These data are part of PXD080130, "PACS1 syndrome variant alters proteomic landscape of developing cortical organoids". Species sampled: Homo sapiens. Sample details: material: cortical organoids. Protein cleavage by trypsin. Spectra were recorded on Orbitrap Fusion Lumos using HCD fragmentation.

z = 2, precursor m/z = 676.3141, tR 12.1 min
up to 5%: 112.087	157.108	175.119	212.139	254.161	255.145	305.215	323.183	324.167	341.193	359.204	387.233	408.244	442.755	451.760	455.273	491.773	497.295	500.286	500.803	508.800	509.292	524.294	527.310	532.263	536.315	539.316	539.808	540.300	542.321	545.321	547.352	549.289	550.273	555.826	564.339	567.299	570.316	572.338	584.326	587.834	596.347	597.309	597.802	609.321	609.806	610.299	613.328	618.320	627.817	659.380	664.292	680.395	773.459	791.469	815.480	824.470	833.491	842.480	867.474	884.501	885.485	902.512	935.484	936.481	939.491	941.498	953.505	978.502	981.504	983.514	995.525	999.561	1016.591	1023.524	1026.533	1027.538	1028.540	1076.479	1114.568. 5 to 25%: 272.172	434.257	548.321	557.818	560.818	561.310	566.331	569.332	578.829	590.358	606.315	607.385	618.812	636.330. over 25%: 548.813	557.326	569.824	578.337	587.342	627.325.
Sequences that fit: {"[TMTpro]-ERS[Phospho]RS[Phospho]PR": "90%"}
Mods: a TMTpro tag on the N-terminus, phosphorylation on S3 and phosphorylation on S5; Elemental formula: C42[13C]7H89N17[15N]2O21P2; Calculated monoisotopic mass: 1350.6131 Da; Mass error: +0.4 ppm; Intensity explained: 14%; Cleavages seen: 4 of 6; Species: Homo sapiens; Stretches of unproven order: S3-S5
Assignments: 112.087: immonium R-NH3; 157.108: y1-H2O; 175.119: y1; 254.161: y2-H2O; 255.145: y2-NH3; 272.172: y2; 305.215: cleaved tag; 341.193: y3-H3PO4; 408.244: b4-H3PO4++; 434.257: b1; 497.295: y4-H3PO4; 572.338: b2-H2O; 590.358: b2; 627.325: prec-H3PO4++; 659.380: b3-H3PO4; 664.292: y5-H3PO4; 815.480: b4-H3PO4